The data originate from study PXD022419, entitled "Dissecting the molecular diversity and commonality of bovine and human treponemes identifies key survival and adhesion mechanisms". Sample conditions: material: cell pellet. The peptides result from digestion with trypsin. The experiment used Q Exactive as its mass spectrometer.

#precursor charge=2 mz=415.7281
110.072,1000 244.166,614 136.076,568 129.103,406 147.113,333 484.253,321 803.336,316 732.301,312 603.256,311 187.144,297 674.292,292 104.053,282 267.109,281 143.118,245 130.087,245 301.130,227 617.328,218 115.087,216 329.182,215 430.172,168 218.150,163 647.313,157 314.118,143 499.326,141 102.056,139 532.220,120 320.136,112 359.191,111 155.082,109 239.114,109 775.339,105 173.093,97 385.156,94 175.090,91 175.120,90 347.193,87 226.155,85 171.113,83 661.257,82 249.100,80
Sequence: EAMAAIPK, 90%
Elemental formula: C36H63N9O11S | Monoisotopic mass: 829.4368 Da | Matched intensity: 28% | Cleavages seen: 3 of 7 | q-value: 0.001 | From protein: Hydrolase, alpha/beta domain protein (FUT82_13845, A0A0B7GUP8) | Protein positions: 230-237 | Residues the ladder does not order: E1-M3, A4-I6
Fragment annotation:
a1: 102.056
M immonium: 104.053
y1-H2O: 129.103
y1-NH3: 130.087
y1: 147.113
a2: 173.093
y2-H2O: 226.155
y2: 244.166
b3-H2O: 314.118
b4-H2O: 385.156
y5: 499.326